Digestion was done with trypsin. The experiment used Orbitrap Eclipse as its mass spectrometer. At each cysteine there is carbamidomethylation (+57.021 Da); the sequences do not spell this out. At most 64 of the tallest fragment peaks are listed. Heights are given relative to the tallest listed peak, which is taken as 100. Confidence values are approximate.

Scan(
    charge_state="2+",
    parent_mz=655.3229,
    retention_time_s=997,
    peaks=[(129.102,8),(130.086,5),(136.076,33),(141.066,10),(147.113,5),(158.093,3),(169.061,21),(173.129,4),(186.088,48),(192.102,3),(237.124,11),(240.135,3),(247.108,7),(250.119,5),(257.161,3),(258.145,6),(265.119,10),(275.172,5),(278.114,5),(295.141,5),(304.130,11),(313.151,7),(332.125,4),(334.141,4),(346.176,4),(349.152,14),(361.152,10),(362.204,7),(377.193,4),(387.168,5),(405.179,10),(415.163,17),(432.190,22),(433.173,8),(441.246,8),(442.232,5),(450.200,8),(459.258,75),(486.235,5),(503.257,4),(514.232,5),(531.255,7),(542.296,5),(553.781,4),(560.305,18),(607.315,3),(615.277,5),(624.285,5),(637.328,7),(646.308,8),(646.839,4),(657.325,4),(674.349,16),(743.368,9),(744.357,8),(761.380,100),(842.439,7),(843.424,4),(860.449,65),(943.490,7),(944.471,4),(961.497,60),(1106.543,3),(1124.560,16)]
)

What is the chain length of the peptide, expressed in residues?
Residue count: 12.

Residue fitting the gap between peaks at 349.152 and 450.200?
Observed 101.048, residue mass 101.048, matched to threonine (T).

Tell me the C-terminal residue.
It is lysine (K).

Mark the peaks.
y1-H2O: 129.102
y1-NH3: 130.086
imm(Y): 136.076
y1: 147.113
a2: 158.093
b2-NH3: 169.061
b2: 186.088
int YT-CO: 237.124
int YT-H2O: 247.108
int NY-CO: 250.119
y2-H2O: 257.161
y2-NH3: 258.145
int YT: 265.119
y2: 275.172
int NY: 278.114
int NTP-H2O: 295.141
int NTP: 313.151
b3-NH3: 332.125
b3: 349.152
y3: 362.204
b4-H2O: 432.190
b4-NH3: 433.173
y4-H2O: 441.246
y4-NH3: 442.232
b4: 450.200
y4: 459.258
b5-H2O: 531.255
y5-H2O: 542.296
y10-H2O²⁺: 553.781
y5: 560.305
y6-NH3: 657.325
y6: 674.349
y7-H2O: 743.368
y7-NH3: 744.357
y7: 761.380
y8-H2O: 842.439
y8-NH3: 843.424
y8: 860.449
y9-H2O: 943.490
y9-NH3: 944.471
y9: 961.497
y10-H2O: 1106.543
y10: 1124.560

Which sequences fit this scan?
{"ANYTVSNTPSQK": "99%"}

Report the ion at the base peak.
It is y7 at m/z 761.380: the last 7 residues (SNTPSQK), charge 1+.